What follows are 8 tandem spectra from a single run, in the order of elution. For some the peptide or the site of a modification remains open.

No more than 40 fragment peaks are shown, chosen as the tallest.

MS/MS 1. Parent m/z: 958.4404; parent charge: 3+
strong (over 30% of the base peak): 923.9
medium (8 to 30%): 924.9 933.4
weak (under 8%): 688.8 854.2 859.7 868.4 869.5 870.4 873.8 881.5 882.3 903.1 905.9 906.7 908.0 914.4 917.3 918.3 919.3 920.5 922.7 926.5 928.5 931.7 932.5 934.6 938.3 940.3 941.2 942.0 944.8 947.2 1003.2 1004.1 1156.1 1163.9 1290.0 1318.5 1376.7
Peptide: unknown

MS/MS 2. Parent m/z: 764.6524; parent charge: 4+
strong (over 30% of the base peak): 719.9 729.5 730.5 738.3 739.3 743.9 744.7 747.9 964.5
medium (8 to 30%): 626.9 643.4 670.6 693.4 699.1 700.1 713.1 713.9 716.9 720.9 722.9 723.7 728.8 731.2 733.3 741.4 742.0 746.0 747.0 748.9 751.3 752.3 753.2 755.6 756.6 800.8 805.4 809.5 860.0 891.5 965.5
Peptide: SRTQLISDGGIFDQVVSTGGGGH[Carbamidomethyl]VQLLTR (very low)
Fragment ions:
* 719.9 = y14++
* 729.5 = y6+
* 809.5 = b15++ or b24+++
* 964.5 = y18++

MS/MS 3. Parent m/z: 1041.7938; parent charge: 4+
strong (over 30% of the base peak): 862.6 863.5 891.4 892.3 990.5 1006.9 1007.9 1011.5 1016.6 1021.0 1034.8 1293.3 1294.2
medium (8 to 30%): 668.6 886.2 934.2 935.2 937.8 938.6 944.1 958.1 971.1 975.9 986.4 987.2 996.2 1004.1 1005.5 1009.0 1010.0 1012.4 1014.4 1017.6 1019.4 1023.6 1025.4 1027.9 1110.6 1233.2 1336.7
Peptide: unidentified

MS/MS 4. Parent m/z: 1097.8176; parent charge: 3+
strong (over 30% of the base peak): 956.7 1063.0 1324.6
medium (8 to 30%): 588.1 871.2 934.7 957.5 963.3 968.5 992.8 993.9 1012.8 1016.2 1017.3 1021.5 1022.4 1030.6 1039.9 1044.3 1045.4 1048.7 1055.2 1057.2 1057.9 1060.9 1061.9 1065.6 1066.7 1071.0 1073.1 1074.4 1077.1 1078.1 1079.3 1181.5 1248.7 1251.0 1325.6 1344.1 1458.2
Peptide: ASAFNNWC[Carbamidomethyl]ENAEEDLSEPVHC[Carbamidomethyl]VSLN[Deamidated]EIR (very low) / ASAFNNWC[Carbamidomethyl]EN[Deamidated]AEEDLSEPVHC[Carbamidomethyl]VSLNEIR (very low)
Localization is not certain.
Fragment ions (top candidate):
* 934.7 = y23+++
* 1045.4 = y26+++
* 1074.4 = y27+++
* 1251.0 = y21++
* 1324.6 = y11+
* 1325.6 = y11+ M+1
* 1344.1 = y22++
* 1458.2 = y24++

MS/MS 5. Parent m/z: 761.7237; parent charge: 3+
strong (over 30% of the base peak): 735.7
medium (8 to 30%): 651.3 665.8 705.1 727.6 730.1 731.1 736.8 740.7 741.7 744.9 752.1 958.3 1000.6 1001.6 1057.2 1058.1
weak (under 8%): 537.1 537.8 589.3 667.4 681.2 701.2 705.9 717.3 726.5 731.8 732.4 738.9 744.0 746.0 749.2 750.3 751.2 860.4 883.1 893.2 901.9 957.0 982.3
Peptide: none found

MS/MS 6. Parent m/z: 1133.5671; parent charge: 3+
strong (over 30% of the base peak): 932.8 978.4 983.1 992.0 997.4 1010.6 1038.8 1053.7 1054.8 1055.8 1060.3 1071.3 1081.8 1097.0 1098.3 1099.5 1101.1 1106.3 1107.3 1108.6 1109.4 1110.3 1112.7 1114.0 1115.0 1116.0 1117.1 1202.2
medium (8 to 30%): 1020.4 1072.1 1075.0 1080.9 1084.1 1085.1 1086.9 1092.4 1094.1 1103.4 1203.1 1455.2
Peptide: [Carbamidomethyl]-LNQNDQLLSVPDVINC[Carbamidomethyl]LTTTYDGLEQLHK (very low)
Fragment ions:
* 997.4 = b17++
* 1109.4 = y19++
* 1202.2 = y21++

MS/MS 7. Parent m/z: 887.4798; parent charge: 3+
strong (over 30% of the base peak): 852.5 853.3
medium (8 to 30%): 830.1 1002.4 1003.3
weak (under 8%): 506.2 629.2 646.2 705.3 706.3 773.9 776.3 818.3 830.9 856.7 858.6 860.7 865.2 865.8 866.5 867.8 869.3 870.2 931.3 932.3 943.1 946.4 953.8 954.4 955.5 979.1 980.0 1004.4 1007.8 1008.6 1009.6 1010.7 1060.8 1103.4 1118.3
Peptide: [Carbamidomethyl]-LAYVAAGDLAPINAFIGGLAAQEVMK (very low)
Fragment ions:
* 506.2 = y4+
* 646.2 = b6+
* 705.3 = y6+
* 706.3 = y6+ M+1
* 776.3 = y7+
* 818.3 = b8+
* 830.1 = y16++
* 931.3 = b9+
* 932.3 = b9+ M+1
* 946.4 = y9+
* 1002.4 = b10+
* 1003.3 = y10+
* 1004.4 = y10+ M+1

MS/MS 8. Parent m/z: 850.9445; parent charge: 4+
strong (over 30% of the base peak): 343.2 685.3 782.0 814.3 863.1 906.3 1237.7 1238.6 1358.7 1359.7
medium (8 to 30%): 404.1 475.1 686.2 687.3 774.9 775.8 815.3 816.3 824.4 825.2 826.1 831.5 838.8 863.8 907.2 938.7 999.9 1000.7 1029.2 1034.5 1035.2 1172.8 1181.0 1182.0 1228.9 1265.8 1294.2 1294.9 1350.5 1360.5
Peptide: [Carbamidomethyl]-EGISQEALHTQMLTAVQEISHLIEPLASAAR (very low) / EGISQEALHTQMLTAVQEISH[Carbamidomethyl]LIEPLASAAR (very low) / EGISQEALH[Carbamidomethyl]TQMLTAVQEISHLIEPLASAAR (very low)
Localization is not certain.
Fragment ions (top candidate):
* 343.2 = y7++
* 404.1 = y4+
* 475.1 = y5+
* 685.3 = y7+
* 686.2 = y7+ M+1
* 814.3 = y8+
* 815.3 = y8+ M+1
* 863.1 = b23+++
* 906.3 = b24+++
* 938.7 = b25+++ or b17-H2O++
* 999.9 = b27+++
* 1181.0 = b21++ or y22-H2O++
* 1237.7 = b22++
* 1294.2 = b23++
* 1358.7 = b24++

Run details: Proteins were cut into peptides with trypsin. Tandem mass spectra were obtained by CID. Low-resolution MS/MS; allow 0.5 m/z on fragment masses.